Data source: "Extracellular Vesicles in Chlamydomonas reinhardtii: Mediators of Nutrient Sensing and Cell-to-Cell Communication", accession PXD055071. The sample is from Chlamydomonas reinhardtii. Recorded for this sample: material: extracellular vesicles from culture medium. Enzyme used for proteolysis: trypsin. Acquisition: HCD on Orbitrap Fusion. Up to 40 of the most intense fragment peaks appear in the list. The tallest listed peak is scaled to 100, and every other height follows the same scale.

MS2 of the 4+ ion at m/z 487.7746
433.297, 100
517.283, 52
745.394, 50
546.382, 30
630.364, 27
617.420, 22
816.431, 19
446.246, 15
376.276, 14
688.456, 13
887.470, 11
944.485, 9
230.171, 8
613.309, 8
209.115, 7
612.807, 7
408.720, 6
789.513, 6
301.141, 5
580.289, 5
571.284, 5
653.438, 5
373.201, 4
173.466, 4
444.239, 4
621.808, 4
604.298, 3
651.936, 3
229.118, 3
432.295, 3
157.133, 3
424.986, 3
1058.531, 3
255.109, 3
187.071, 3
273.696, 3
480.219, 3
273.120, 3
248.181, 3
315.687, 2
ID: [+229.1629]-TDALDAAGNTTAAIGK[+229.1629]
Posterior probability: 99%
Mods: a TMT 6/10/11-plex tag on the N-terminus and a TMT 6/10/11-plex tag on K16; Precursor mass error: +0.7 ppm; Intensity explained: 80%; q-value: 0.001; Measured neutral mass: 1947.069 Da
Identified fragments: 376.28 y1+ +K[+229.1629], 433.30 y2+ +G, 546.38 y3+ +I, 273.70 y3++, 617.42 y4+ +A, 688.46 y5+ +A, 446.25 b2+ +[+229.1629]-TD, 517.28 b3+ +A, 630.36 b4+ +L, 745.39 b5+ +D, 816.43 b6+ +A, 887.47 b7+ +A, 944.49 b8+ +G, 1058.53 b9+ +N, 187.07 int. DA, 229.12 int. LD, 255.11 int. GNT-H2O, 273.12 int. GNT, 230.17 cleaved tag